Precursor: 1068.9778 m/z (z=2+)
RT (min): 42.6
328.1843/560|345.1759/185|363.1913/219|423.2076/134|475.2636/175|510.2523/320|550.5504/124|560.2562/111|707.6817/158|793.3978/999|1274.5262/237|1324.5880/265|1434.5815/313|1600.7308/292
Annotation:
363.1913,y3 +ESK
510.2523,y4 +F
793.3978,y6 +PW
328.1843,b3 +DLV
475.2636,b4 +F
345.1759,y3-H2O
423.2076,int. FFQ
560.2562,int. EPWF
Rank 1: DLVFFQNGM[Oxidation]M[Oxidation]EPWFESK [fairly high, 90%]
Modified residues: oxidation on M9 and oxidation on M10 | Bonds covered: 5 of 16 | Precursor neutral mass: 2135.941 Da

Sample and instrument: Sample: Arabidopsis thaliana. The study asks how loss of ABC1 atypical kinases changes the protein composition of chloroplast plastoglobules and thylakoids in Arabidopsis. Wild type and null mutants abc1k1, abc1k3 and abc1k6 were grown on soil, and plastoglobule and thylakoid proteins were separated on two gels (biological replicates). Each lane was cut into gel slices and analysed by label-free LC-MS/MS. The sample: strain: Col-0; time: 2.5 weeks growth; medium: soil, 16 hour photoperiod. The proteins were cleaved with trypsin. Recorded on Q Exactive.